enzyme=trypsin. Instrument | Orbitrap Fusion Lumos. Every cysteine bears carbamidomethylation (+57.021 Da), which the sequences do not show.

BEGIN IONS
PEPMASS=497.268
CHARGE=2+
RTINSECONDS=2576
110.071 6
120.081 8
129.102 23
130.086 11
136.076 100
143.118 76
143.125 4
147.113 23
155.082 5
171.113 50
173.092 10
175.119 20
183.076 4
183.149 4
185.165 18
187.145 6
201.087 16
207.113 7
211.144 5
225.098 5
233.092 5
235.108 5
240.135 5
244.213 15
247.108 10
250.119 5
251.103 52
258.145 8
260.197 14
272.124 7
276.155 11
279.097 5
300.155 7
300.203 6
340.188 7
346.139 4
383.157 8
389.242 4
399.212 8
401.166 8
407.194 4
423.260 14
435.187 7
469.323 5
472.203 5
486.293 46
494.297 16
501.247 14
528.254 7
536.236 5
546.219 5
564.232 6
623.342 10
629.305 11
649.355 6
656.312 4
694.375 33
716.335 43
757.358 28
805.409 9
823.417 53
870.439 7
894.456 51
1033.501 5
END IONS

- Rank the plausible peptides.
  VAEAEAYLK
Est. probability: 99%
Alternative assignments: none

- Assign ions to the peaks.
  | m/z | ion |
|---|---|
| 147.11 | y1 |
| 260.20 | y2 |
| 423.26 | y3 |
| 494.30 | y4 |
| 623.34 | y5 |
| 694.38 | y6 |
| 823.42 | y7 |
| 894.46 | y8 |
| 171.11 | b2 |
| 300.16 | b3 |
| 129.10 | y1-H2O |
| 130.09 | y1-NH3 |
| 805.41 | y7-H2O |
| 143.12 | a2 |
| 173.09 | internal AE-CO |
| 183.08 | internal AE-H2O |
| 201.09 | internal AE |
| 207.11 | internal AY-CO |
| 235.11 | internal AY |
| 272.12 | internal AEA |
| 401.17 | internal AEAE |
| 435.19 | internal AEAY |
| 136.08 | Imm-Y |
Apparently also in the isolation window: VLQNYITQESHR, charge 3, m/z 496.59; its peaks: y1 175.12, y3 399.21, y4 528.25, y5 656.31, y6 757.36, y7 870.44, y8 1033.50